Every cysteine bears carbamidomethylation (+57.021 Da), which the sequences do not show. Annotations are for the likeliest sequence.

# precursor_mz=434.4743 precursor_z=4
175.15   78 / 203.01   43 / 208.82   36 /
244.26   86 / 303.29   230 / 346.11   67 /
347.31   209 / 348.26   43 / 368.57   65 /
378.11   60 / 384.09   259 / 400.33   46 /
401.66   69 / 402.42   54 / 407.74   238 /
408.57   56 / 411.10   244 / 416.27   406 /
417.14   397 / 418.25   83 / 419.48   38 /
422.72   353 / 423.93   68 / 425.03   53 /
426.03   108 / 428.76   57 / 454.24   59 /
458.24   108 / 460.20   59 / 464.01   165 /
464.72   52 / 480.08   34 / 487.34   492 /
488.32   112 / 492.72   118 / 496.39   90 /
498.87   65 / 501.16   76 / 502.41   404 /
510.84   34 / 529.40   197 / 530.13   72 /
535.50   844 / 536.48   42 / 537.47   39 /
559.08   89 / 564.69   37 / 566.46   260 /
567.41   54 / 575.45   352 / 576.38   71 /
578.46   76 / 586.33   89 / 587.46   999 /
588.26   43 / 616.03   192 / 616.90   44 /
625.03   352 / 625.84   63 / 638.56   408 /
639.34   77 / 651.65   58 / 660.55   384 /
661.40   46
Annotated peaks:
175.15: y1
303.29: y2
416.27: y3
487.34: y4
244.26: y4²⁺
586.33: y5
464.01: y11³⁺
502.41: y12³⁺
535.50: y13³⁺
346.11: b3
575.45: b9²⁺
384.09: b9³⁺
625.03: b10²⁺
660.55: b11²⁺
566.46: b9-H2O²⁺
616.03: b10-H2O²⁺
488.32: y4 M+1
Putative peptide: MVDEHLHWTVALQR
P(correct): 0.99
Other contenders: none
Mods: none
Formula: C77H119N23O21S
Theoretical neutral mass: 1733.8672 Da
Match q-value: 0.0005

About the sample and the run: The origin of the sample is Magallana gigas. Protease used: trypsin. Expect fragment mass errors of up to 0.5 m/z.